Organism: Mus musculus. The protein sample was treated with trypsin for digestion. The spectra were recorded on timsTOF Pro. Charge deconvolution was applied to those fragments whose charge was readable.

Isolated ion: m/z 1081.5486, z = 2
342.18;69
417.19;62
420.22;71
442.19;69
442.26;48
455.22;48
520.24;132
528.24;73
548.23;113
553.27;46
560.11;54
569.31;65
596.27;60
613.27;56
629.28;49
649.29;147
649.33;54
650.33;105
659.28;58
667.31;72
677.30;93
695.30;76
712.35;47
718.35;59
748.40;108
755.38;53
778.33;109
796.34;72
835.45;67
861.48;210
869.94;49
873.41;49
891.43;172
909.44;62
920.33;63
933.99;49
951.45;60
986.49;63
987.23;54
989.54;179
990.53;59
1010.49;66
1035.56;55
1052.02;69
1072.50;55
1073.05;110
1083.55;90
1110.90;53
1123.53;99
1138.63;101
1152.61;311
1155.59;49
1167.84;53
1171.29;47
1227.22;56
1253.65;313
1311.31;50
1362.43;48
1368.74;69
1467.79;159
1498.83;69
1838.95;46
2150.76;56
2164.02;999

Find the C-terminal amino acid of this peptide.
Lysine, i.e. K.

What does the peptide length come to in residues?
Residues: 19.

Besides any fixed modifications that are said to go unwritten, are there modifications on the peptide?
Yes, list carbamidomethylation on C18.

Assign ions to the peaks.
417.19 [int. SSEL], 420.22 [y3], 520.24 [a5], 548.23 [b5], 649.33 [y5], 667.31 [a6], 677.30 [b6-H2O], 695.30 [b6], 748.40 [y6], 778.33 [b7-H2O], 796.34 [b7], 861.48 [y7], 891.43 [b8-H2O], 909.44 [b8], 989.54 [y9], 1010.49 [b9], 1073.05 [parent-NH3 2+], 1152.61 [y10], 1253.65 [y11], 1467.79 [y13], 1838.95 [b17-NH3]

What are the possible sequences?
#1 MSSELFTLTYGALVTQLC(+57.02)K (0.99)